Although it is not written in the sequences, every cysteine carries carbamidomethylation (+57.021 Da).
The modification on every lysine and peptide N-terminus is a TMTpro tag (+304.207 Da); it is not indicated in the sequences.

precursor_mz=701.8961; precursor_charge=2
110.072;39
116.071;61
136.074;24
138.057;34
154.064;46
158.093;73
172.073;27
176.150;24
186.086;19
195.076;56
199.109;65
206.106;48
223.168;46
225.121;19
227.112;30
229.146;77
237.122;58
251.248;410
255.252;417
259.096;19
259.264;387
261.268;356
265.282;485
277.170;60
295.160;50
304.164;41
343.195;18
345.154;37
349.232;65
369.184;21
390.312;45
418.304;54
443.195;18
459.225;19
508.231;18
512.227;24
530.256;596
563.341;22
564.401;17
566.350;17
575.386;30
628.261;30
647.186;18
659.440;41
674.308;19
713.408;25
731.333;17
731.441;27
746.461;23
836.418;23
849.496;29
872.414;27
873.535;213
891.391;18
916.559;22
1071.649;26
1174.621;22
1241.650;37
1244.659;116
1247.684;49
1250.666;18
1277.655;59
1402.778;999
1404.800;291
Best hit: LLQVDPEER - almost certain, 98%
Chemical formula: C55[13C]7H104N14[15N]2O20
Calculated monoisotopic mass: 1401.7788 Da
Bonds covered: 5 of 8
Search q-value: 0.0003
Neutral mass: 1401.778 Da
Order not shown by the fragments: V4-D5, P6-E7, E8-R9
What each peak is: y2 304.16; y4 530.26; y7 872.41; b1 418.30; b3 659.44; b5 873.54; y1-NH3 158.09; y5-NH3 628.26

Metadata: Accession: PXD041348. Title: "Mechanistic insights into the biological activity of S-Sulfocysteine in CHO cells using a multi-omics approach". Taxonomy: Cricetulus griseus. Sample conditions: run type: fraction series; strain: CHO-K1 GS; material: cells; extract: tryptic peptides, high pH reversed-phase fraction; fraction: fraction 1. Digestion: trypsin. What were the spectra measured on? timsTOF Pro.